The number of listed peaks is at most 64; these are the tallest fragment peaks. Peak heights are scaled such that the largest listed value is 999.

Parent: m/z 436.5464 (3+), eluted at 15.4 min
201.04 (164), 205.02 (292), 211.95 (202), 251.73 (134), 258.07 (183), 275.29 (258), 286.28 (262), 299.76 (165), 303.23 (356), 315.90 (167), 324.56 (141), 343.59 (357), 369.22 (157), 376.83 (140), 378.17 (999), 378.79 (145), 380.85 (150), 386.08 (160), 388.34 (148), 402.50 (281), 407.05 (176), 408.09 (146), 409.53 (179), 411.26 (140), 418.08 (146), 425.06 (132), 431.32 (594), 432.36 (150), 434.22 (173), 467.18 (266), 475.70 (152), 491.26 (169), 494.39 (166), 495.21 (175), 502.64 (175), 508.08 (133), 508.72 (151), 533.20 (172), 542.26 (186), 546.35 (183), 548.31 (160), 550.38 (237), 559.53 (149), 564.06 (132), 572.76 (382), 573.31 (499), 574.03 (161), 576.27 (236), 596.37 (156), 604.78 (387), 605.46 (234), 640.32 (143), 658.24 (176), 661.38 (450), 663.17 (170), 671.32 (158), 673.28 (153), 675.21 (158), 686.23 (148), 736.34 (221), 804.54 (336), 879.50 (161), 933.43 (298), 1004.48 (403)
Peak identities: 431.32 y3; 1004.48 y8; 604.78 y10++; 572.76 b10-H2O++ or b10-NH3++; 303.23 y2; 804.54 y6; 933.43 y7; 467.18 y7++; 576.27 y9++; 546.35 y4; 432.36 y3 iso1
Peptide: VGM[Oxidation]AEEEDKRK, secure, 99%
Theoretical neutral mass: 1306.6187 Da; Error: -1.0 ppm; Matched intensity: 25%; Bonds covered: 8 of 10; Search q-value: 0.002; Stretches of unproven order: R10-K11

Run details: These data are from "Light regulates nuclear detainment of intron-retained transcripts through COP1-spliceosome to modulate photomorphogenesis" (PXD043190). The biological material was derived from Arabidopsis thaliana. Sample details: genotype: DCS6 overexpression (YFP tag); treatment: immunoprecipitation bait DCS6 (YFP tag). Protein digestion was performed with trypsin. MS/MS on Orbitrap Fusion, fragmentation by HCD. Fragments were measured at unit resolution, so match them within 0.5 m/z.